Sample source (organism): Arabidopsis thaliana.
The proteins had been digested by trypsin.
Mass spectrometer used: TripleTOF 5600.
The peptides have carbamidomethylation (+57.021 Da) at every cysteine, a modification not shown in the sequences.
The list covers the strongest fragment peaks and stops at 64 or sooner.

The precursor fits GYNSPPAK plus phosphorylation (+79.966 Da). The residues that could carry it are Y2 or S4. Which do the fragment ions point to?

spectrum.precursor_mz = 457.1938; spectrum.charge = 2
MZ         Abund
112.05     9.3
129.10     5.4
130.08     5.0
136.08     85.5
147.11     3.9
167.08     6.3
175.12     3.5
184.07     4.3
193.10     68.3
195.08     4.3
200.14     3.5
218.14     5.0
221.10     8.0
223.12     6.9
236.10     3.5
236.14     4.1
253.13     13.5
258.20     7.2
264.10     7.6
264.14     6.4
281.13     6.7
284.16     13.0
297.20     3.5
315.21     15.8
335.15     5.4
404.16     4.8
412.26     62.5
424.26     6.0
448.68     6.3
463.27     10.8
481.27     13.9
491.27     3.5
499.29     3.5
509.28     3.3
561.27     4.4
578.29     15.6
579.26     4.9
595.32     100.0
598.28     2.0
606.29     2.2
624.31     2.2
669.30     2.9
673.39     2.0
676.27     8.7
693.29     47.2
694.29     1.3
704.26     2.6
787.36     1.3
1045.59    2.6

Site: S4. Peptide: GYNS[Phospho]PPAK. Evidence: b2+ at 221.10, y5+ at 579.26 and y6+ at 693.29. Fits S4. Does not fit Y2.

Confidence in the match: 99%
Assignments: {"129.10": "y1-H2O+", "130.08": "y1-NH3+", "136.08": "imm(Y)", "147.11": "y1+", "193.10": "a2+", "200.14": "y2-H2O+", "221.10": "b2+", "281.13": "y5-H2O++", "315.21": "y3+", "404.16": "b4-H3PO4+", "412.26": "y4+", "448.68": "p-NH3++", "481.27": "y5-H3PO4+", "579.26": "y5+", "595.32": "y6-H3PO4+", "669.30": "b7-H3PO4+", "676.27": "y6-NH3+", "693.29": "y6+"}